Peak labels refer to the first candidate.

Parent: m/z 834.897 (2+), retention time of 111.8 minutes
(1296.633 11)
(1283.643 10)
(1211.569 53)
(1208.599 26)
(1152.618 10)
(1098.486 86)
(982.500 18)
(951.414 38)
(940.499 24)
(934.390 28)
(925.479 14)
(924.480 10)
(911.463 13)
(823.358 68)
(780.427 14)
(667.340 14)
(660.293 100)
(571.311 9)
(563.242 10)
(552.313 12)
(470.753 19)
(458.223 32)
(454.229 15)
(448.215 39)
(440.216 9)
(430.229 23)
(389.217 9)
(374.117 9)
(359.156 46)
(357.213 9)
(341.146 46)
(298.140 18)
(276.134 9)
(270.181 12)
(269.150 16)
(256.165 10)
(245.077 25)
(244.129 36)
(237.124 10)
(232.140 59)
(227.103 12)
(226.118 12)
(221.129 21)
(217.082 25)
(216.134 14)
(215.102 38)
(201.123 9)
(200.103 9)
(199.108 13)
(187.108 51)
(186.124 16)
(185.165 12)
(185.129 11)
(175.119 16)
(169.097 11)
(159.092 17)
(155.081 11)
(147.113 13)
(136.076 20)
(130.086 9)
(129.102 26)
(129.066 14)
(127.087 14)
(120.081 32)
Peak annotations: 175.119 -> y1 | 232.140 -> y2 | 448.215 -> y4 | 563.242 -> y5 | 660.293 -> y6 | 823.358 -> y7 | 951.414 -> y8 | 1098.486 -> y9 | 1211.569 -> y10 | 215.102 -> b2 | 359.156 -> b4 | 458.223 -> b5 | 571.311 -> b6 | 934.390 -> y8-NH3 | 341.146 -> b4-H2O | 440.216 -> b5-H2O | 187.108 -> a2 | 430.229 -> a5 | 217.082 -> int DT | 226.118 -> int VSG-H2O | 244.129 -> int VSG | 270.181 -> int GVL | 276.134 -> int FQ | 357.213 -> int SGVL | 389.217 -> int LFQ | 120.081 -> F immonium | 136.076 -> Y immonium
Proposed peptide: DVSGVLFQYPDTDGR
Certainty: 99%
Modified residues: none
Molecular formula: C73H109N19O26
Backbone bonds with an ion: 11 of 14
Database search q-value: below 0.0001
Source protein: Glycine cleavage system P protein (gldc, A0A8C4I757)
Residues: 269-283

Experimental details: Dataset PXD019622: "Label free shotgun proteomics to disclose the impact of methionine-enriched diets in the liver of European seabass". The origin of the sample is Dicentrarchus labrax. Recorded for this sample: material: liver; time: 85 days of feeding. The digest was prepared with trypsin. Data acquired on Q Exactive.